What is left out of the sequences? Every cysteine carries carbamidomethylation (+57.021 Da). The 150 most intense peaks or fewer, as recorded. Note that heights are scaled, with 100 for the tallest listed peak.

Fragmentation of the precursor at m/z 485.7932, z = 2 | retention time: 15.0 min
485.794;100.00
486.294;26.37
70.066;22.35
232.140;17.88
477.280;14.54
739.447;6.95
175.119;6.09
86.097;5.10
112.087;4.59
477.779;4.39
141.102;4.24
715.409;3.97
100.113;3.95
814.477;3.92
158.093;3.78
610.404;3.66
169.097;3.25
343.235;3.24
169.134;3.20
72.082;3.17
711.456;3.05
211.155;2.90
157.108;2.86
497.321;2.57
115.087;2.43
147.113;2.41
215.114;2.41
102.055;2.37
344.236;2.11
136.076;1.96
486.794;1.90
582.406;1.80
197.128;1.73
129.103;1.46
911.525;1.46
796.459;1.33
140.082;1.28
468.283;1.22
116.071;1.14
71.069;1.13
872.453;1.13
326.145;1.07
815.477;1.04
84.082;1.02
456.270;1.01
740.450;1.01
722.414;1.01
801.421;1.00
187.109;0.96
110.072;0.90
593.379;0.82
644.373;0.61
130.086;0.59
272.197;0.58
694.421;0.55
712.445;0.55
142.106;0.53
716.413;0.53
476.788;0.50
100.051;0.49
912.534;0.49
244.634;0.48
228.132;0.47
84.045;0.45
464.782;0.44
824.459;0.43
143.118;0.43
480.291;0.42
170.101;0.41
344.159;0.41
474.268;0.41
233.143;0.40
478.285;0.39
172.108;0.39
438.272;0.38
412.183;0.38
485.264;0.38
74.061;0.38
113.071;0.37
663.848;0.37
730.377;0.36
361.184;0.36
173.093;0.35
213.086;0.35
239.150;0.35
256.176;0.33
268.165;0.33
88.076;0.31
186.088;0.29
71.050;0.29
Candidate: RVAGLIEGR
P(correct): 0.99
Also possible: none
Formula: C41H75N15O12
Mass error: -0.1 ppm
Matched intensity: 74%
Bonds covered: 7 of 8
Protein match: Lipoprotein (MXAN_4400, Q1D450)
Order taken from the database: G4-L5
Marked peaks: Imm-V 72.082; Imm-E-H2O 84.045; Imm-L/I 86.097; Imm-E 102.055; Imm-R-NH3 112.087; y1-H2O 157.108; y1-NH3 158.093; y1 175.119; y2-NH3 215.114; y2 232.140; y2 iso1 233.143; b2-NH3 239.150; b2 256.176; y3-NH3 344.159; y3 361.184; y4 474.268; p-H2O++ 476.788; p-NH3++ 477.280; p-NH3++ iso1 477.779; p-NH3++ iso2 478.285; b5-NH3 480.291; p++ 485.794; p++ iso1 486.294; p++ iso2 486.794; b5 497.321; a6 582.406; b6-NH3 593.379; b6 610.404; y6 644.373; a7 711.456; y7 715.409; y7 iso1 716.413; b7-NH3 722.414; b7 739.447; b7 iso1 740.450; y8 814.477; y8 iso1 815.477

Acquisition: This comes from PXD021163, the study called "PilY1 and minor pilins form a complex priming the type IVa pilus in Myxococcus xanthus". The sample comes from Myxococcus xanthus DK 1622. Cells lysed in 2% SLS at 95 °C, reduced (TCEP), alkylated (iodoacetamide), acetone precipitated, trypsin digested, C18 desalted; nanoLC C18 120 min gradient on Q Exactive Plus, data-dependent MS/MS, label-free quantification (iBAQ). Sample details: strain: DK1622 derivative. Cleavage enzyme: trypsin.